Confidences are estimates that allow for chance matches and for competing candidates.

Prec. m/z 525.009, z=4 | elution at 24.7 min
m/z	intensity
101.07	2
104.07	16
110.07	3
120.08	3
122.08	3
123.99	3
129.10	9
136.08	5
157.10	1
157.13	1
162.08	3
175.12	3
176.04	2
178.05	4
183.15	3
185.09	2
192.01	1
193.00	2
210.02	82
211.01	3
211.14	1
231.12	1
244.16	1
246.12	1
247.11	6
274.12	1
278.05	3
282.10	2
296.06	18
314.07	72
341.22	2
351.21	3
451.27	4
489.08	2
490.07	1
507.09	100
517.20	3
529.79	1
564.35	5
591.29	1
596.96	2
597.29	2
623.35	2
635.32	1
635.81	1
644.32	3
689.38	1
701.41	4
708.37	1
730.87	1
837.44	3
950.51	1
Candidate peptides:
* QYQDFKNDNDKHIYLR, probability 90%
PTMs: none
Elemental formula: C93H137N27O29
Explained intensity: 11%
Bonds covered: 7 of 15
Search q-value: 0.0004
Residues the ladder does not order: Q1-F5, N7-D8, N9-K11, Y14-L15
Annotated peaks: a1 101.07, immonium H 110.07, immonium F 120.08, immonium Y 136.08, y1 175.12, b2-H2O 274.12, y5 2+ 351.21, y3 451.27, b4-H2O 517.20, y8 2+ 529.79, y4 564.35, y10-H2O 2+ 635.32, y10-NH3 2+ 635.81, y10 2+ 644.32, y5 701.41, y11 2+ 708.37

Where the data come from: Proteolysis: trypsin. The instrument used was Q Exactive HF.